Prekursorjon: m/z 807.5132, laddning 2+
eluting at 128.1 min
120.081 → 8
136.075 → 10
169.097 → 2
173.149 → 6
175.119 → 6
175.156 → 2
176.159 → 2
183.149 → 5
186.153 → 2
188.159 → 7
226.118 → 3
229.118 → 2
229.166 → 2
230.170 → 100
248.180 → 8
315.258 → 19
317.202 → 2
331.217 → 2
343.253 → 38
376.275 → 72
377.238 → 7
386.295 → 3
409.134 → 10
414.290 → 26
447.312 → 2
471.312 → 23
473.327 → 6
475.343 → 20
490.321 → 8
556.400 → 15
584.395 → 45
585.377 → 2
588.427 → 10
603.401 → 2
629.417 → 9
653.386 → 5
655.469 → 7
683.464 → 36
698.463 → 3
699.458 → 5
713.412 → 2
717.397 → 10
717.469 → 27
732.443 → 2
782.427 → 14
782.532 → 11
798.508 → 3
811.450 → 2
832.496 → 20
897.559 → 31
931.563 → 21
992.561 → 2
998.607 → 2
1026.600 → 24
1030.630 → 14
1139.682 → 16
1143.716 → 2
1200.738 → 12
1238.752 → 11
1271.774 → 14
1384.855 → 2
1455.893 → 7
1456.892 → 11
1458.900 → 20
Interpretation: (tmt)-LAGLVVDELVK(tmt) [99%]
Elemental formula: C69[13C]8H134N14[15N]2O20 | Theoretical neutral mass: 1613.0169 Da | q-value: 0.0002 | Observed mass: 1613.012 Da | Order not shown by the fragments: none
Fragment matches: 230.17 whole tag; 315.26 a1; 343.25 b1; 376.28 y1; 386.30 a2; 414.29 b2; 471.31 b3; 475.34 y2; 556.40 a4; 584.40 b4; 588.43 y3; 655.47 a5; 683.46 b5; 699.46 y4-H2O; 717.47 y4; 782.53 b6; 798.51 p-H2O^2; 832.50 y5; 897.56 b7; 931.56 y6; 998.61 a8; 1026.60 b8; 1030.63 y7; 1139.68 b9; 1143.72 y8; 1200.74 y9; 1238.75 b10; 1271.77 y10

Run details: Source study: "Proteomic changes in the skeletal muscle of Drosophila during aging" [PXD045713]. The sample is from Drosophila melanogaster. The sample: run type: fraction series; strain: w1118; material: thorax (skeletal muscle), male; mixed conditions: age 1 week and 8 weeks; fraction: 2. Enzyme used for proteolysis: trypsin. Which instrument and fragmentation? Orbitrap Fusion and HCD.